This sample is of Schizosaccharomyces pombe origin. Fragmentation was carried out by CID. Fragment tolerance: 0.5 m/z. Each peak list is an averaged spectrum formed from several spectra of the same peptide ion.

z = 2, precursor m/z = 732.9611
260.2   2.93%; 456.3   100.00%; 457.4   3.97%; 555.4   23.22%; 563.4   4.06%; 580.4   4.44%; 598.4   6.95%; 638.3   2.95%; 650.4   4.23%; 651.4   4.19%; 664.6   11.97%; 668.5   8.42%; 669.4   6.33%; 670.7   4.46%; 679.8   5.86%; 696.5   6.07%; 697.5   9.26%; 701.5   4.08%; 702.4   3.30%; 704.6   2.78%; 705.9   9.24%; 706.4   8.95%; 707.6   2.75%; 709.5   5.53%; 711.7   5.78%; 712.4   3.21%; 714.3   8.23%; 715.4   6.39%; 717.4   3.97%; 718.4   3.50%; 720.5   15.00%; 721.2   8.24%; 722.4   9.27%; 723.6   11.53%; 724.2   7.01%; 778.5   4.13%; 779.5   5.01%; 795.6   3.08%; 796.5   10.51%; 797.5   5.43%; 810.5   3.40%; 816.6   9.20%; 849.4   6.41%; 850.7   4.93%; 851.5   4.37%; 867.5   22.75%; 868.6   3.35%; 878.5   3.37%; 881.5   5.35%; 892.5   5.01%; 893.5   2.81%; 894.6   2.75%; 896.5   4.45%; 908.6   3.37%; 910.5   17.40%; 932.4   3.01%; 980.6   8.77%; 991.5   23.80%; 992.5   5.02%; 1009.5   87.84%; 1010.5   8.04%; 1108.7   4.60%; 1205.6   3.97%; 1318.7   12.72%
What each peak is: y2 260.2, y4 456.3, y5 555.4, y6 668.5, y7 796.5, y8 867.5, y9 980.6, y10 1108.7, b6 598.4, b7 669.4, b9 910.5, b10 1009.5, b12 1205.6, b13 1318.7, y6-H2O 650.4, y7-H2O 778.5, b6-H2O 580.4, b9-H2O 892.5, b10-H2O 991.5, y4 isotope 457.4, y8 isotope 868.6, b10 isotope 1010.5
Possible sequences:
- LTAAQIAQIVPVIK	0.99
Modified residues: none | Monoisotopic mass: 1463.9076 Da | Matched intensity: 61% | Backbone bonds with an ion: 9 of 13 | Protein's organism: Schizosaccharomyces pombe | Residues whose order the peaks leave open: L1-A4, P11-V12